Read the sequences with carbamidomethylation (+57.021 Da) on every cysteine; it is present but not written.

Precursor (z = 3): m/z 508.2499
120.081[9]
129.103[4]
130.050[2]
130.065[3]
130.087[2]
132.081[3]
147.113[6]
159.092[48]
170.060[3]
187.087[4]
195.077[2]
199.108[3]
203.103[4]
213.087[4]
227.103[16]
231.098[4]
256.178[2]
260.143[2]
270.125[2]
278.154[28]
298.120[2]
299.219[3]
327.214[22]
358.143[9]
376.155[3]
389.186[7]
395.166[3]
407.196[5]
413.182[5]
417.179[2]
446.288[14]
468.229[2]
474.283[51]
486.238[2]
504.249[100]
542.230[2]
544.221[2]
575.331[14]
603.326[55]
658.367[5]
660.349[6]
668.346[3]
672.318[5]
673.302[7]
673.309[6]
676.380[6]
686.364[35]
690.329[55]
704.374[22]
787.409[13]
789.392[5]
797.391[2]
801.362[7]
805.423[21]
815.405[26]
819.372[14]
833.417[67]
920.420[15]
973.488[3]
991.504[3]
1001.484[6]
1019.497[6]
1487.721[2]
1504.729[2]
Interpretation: RVAFETEWPEMK (very strong, 99%)
Molecular formula: C69H103N17O20S
Monoisotopic mass: 1521.7286 Da
Mass error: -0.5 ppm
Share of listed intensity explained: 91%
Cleavages seen: 10 of 11
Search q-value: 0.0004
Protein match: glutathione transferase (LOC113497263, A0A7E5VWQ0)
Position in protein: 33-44
Species: Trichoplusia ni
Precursor neutral mass: 1521.728 Da
Ions assigned:
ion	m/z
y1	147.113
y2	278.154
y3	407.196
y4	504.249
y5	690.329
y6	819.372
y7	920.420
b2	256.178
b3	327.214
b4	474.283
b5	603.326
b6	704.374
b7	833.417
b8	1019.497
y1-H2O	129.103
y1-NH3	130.087
y2-H2O	260.143
y3-H2O	389.186
y4-H2O	486.238
y5-H2O	672.318
y5-NH3	673.302
y6-H2O	801.362
b2-NH3^2	120.081
b6-H2O	686.364
b7-H2O	815.405
b8-H2O	1001.484
a3	299.219
a4	446.288
a5	575.331
a6	676.380
a7	805.423
a8	991.504
int. PE-CO	199.108
int. ET-CO	203.103
int. ET-H2O	213.087
int. PE	227.103
int. ET	231.098
int. PEM	358.143
int. EWP	413.182
int. TEW	417.179
int. EWPE	542.230
int. WPEM	544.221
W immonium	159.092

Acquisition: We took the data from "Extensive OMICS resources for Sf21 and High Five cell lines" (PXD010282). Species in the dataset: Spodoptera frugiperda and Trichoplusia ni. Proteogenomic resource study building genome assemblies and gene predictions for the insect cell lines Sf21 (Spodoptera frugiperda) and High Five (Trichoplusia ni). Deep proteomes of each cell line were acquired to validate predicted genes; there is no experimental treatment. The protein sample was treated with trypsin for digestion. Where isotope peaks gave a fragment's charge, it was converted to its singly charged m/z.